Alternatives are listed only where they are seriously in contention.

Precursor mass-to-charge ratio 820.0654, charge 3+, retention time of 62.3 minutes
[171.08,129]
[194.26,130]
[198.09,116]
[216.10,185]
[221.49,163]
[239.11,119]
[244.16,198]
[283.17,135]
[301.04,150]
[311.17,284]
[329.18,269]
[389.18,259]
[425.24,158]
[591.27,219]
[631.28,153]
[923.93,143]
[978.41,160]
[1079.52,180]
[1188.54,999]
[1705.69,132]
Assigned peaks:
mz,ion
591.27,y5+
978.41,y9+
1188.54,y11+
923.93,y17++
216.10,b2+
329.18,b3+
198.09,b2-H2O+
311.17,b3-H2O+
425.24,b4-NH3+
239.11,int(TH)
Sequence: QSLLAVGYAETHPIASNDTEEGR (0.90)
PTMs: none
Molecular formula: C104H164N30O39
Matched intensity: 62%
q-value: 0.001
Protein: Peptidoglycan-binding lipoprotein, OmpA family (Modular protein) (NITMOv2_1352, A0A0K2GA06)
Precursor neutral mass: 2457.174 Da

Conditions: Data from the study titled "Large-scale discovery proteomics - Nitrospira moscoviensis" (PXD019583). The sample is from Nitrospira moscoviensis. The sample: run type: fraction series; strain: M-1; genome: NZ_CP011801.1; material: cells; medium: NOB mineral salts medium with nitrite; setting: membrane bioreactor, steady state; extract: soluble protein fraction, high pH reversed-phase fractionated; fraction: high pH fraction 3. Peptides were produced with trypsin as the protease. The instrument was Q Exactive.